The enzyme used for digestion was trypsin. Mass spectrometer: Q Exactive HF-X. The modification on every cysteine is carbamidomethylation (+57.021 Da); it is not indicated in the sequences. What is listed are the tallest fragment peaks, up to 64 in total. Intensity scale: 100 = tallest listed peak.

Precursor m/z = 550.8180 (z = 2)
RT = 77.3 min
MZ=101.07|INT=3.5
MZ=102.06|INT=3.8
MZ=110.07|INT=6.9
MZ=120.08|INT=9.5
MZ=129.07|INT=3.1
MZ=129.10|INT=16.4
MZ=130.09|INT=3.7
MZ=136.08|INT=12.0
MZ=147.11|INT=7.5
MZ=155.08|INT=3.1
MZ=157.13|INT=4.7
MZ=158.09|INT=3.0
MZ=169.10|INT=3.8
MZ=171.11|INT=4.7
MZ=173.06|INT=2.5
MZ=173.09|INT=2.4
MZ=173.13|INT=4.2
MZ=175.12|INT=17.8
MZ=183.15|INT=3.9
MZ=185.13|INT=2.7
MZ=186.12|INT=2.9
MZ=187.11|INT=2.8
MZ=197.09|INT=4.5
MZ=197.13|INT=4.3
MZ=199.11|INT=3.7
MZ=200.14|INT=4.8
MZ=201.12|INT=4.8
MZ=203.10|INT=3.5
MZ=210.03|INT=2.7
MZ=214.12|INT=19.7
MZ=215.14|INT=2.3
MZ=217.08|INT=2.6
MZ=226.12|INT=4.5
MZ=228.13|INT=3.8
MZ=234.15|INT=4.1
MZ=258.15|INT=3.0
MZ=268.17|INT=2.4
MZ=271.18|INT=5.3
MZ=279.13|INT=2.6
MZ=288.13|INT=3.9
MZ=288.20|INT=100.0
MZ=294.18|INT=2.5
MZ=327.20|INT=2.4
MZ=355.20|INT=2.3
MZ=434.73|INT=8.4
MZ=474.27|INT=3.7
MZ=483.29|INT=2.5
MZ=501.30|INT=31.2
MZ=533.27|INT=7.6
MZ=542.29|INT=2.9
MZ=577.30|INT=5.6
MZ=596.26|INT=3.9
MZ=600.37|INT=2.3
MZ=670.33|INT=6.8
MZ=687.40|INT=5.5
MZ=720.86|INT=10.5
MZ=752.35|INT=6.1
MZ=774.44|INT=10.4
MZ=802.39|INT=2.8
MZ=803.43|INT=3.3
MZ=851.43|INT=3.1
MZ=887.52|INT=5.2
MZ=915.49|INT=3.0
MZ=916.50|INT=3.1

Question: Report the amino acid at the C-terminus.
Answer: Lysine, K.

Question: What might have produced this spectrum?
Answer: VNLSSVPGISK, probability 99%

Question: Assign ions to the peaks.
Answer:
147.11,y1+
234.15,y2+
501.30,y5+
600.37,y6+
687.40,y7+
774.44,y8+
887.52,y9+
214.12,b2+
327.20,b3+
129.10,y1-H2O+
130.09,y1-NH3+
483.29,y5-H2O+
197.09,b2-NH3+
186.12,a2+
258.15,internal GIS
268.17,internal PGI
355.20,internal PGIS

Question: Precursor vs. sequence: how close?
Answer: By calculation the m/z is 550.8191, which means an error of -2.1 ppm.

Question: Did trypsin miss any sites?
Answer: The peptide contains none.